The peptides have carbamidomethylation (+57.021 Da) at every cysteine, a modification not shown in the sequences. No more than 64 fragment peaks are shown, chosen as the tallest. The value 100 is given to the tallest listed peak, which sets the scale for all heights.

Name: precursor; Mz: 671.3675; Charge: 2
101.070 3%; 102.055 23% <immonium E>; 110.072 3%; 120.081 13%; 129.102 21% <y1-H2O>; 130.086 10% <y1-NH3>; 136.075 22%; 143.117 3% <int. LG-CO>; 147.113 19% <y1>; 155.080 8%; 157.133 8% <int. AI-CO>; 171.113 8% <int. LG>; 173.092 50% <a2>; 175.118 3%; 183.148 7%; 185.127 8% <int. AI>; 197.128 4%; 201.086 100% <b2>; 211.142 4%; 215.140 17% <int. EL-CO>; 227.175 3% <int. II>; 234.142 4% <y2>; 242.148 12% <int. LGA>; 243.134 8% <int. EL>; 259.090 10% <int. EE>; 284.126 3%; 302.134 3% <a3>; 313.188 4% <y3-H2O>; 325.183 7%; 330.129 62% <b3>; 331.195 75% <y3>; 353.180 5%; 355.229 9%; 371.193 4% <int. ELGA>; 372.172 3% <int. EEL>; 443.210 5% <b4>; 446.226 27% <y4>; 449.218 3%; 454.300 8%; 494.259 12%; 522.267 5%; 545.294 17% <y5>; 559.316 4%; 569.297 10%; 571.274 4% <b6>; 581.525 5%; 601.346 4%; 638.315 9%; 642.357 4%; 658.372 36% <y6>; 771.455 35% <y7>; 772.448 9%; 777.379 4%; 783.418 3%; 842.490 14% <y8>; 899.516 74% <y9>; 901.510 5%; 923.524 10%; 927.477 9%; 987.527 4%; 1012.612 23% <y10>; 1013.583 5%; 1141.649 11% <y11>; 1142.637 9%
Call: AEELGAIIVDPSK
Confidence: almost certain
Modified residues: none; Chemical formula: C59H100N14O21; Precursor error: +1.3 ppm; Intensity explained: 77%; Bonds covered: 11 of 12; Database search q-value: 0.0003; Source protein: (R,R)-butanediol dehydrogenase (bdhA, O34788); Residues the ladder does not order: A1-E2

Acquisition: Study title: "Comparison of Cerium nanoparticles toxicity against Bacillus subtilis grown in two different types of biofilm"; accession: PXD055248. Sample from Bacillus subtilis. Experimental condition: strain: NCIB3610. For digestion, trypsin was used. Spectrometer: Q Exactive.